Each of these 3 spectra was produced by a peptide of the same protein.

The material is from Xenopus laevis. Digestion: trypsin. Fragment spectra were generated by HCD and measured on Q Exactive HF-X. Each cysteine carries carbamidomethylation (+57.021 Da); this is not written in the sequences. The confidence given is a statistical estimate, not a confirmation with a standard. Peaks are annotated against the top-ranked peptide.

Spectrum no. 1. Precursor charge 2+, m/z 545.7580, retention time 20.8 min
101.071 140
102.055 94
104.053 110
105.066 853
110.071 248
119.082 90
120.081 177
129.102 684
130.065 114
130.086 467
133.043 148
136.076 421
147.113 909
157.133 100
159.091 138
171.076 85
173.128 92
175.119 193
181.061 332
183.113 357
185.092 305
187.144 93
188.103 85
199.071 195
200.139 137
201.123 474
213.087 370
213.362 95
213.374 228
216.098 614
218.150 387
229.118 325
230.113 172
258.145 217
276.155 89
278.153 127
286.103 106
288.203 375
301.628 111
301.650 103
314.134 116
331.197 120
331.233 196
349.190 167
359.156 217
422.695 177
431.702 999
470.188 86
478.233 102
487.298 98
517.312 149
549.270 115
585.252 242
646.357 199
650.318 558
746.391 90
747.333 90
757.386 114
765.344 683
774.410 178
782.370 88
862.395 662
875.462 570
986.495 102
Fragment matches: y8++ = 431.702, y1 = 147.113, y1-H2O = 129.102, y7 = 765.344, y8 = 862.395, y6 = 650.318, a2 = 201.123, y1-NH3 = 130.086, b2 = 229.118, int(PDTAEA) = 585.252, y8-H2O++ = 422.695, y3 = 349.190, y2 = 278.153, int(PDT) = 314.134, y5 = 549.270, imm(M) = 104.053, y4 = 478.233, imm(E) = 102.055, y7-H2O = 747.333
ID: LDPDTAEAMK (99%)

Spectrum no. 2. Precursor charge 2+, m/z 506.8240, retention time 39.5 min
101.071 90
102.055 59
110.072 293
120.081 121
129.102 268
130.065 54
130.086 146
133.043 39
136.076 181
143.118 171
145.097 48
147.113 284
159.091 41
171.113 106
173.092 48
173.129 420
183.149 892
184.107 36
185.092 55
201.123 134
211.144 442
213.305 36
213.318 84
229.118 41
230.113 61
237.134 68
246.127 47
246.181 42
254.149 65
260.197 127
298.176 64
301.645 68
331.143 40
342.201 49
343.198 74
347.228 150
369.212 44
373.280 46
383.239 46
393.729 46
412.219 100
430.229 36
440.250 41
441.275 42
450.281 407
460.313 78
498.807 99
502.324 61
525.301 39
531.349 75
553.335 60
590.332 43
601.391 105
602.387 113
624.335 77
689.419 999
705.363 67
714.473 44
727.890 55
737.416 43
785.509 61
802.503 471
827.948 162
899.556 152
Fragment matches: y7 = 689.419, a2 = 183.149, y8 = 802.503, b2 = 211.144, int(IS-CO) = 173.129, y9++ = 450.281, y1 = 147.113, y1-H2O = 129.102, y9 = 899.556, y3 = 347.228, y1-NH3 = 130.086, int(IS) = 201.123, y2 = 260.197, y6 = 602.387, y4 = 460.313, y5 = 531.349, int(ISAA) = 343.198, int(PIS) = 298.176, b6 = 553.335, int(PISA) = 369.212, y9-H2O++ = 441.275, int(PISAA) = 440.250
ID: LPISAALSLK (99%)
Probably co-isolated: QTALVELLK, charge 2, m/z 507.81; its peaks: b2 = 230.113, y3 = 373.280, y4 = 502.324, y5 = 601.391, y6 = 714.473, y7 = 785.509

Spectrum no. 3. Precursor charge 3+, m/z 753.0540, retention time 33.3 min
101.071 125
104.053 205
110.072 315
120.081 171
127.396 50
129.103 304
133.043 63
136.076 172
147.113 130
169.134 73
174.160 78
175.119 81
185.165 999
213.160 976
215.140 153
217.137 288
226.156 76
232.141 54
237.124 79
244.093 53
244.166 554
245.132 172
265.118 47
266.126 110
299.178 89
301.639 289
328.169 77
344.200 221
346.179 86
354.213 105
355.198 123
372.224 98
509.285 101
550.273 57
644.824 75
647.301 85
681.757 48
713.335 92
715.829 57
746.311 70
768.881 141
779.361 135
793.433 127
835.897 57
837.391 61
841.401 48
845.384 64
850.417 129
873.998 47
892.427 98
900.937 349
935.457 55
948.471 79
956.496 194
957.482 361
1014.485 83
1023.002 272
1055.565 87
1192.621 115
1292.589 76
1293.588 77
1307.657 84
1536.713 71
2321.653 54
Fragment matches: a2 = 185.165, b2 = 213.160, y2 = 244.166, y16++ = 957.482, y15++ = 900.937, imm(H) = 110.072, y1-H2O = 129.103, int(LM-CO) = 217.137, y17++ = 1023.002, b3 = 344.200, imm(M) = 104.053, y8 = 956.496, imm(Y) = 136.076, int(LM) = 245.132, int(LT) = 215.140, y13++ = 768.881, y1 = 147.113, y14++ = 850.417, y7 = 793.433, imm(Q) = 101.071, y3-NH3 = 355.198, y10 = 1192.621, int(HQ) = 266.126, y3-H2O = 354.213, y4 = 509.285, y15-NH3++ = 892.427, y3 = 372.224, y9 = 1055.565, int(MLT) = 346.179, y11 = 1307.657, y17-NH3++ = 1014.485, y16-H2O++ = 948.471, int(TY-CO) = 237.124, int(MLT-H2O) = 328.169, y2-H2O = 226.156, int(QD) = 244.093, y14-H2O++ = 841.401, int(TY) = 265.118
ID: VLMLTYTQDHVYGNIHQPK (99%)

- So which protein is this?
  Matrix metalloproteinase-18-like (LOC108699276, A0A1L8FB35).

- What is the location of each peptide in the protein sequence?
  LDPDTAEAMK (125-134), LPISAALSLK (523-532), VLMLTYTQDHVYGNIHQPK (546-564).

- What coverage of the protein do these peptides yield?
  Together they cover 39 out of 573 residues (7%).